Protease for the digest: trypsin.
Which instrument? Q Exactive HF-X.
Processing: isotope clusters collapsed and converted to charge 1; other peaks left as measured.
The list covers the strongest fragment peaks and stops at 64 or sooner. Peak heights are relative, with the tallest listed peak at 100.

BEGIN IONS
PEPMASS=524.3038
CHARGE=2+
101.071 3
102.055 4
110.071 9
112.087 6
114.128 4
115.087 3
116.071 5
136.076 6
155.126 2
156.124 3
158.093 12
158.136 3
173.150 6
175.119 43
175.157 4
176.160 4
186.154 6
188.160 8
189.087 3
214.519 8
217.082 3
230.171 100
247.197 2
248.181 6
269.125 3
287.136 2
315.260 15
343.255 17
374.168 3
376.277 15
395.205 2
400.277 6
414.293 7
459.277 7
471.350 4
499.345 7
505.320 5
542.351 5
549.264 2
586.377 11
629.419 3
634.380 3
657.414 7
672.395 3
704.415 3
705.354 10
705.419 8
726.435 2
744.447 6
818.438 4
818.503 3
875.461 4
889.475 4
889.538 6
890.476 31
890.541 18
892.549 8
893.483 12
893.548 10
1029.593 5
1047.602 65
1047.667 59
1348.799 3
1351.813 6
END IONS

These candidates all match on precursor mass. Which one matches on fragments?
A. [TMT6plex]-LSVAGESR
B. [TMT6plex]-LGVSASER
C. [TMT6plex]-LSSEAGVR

Answer: B, [TMT6plex]-LGVSASER. b and y ions with a match: 4 for A, 9 for B and 3 for C.

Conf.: 99%
Explained peaks: [(102.06, "Imm-E"), (112.09, "Imm-R-NH3"), (158.09, "y1-NH3"), (175.12, "y1"), (230.17, "whole tag"), (287.14, "y2-NH3"), (315.26, "a1"), (343.26, "b1"), (374.17, "y3-NH3"), (400.28, "b2"), (471.35, "a3"), (499.35, "b3"), (549.26, "y5"), (586.38, "b4"), (629.42, "a5"), (657.41, "b5"), (705.35, "y7"), (726.44, "b6-H2O"), (744.45, "b6"), (1047.60, "precursor")]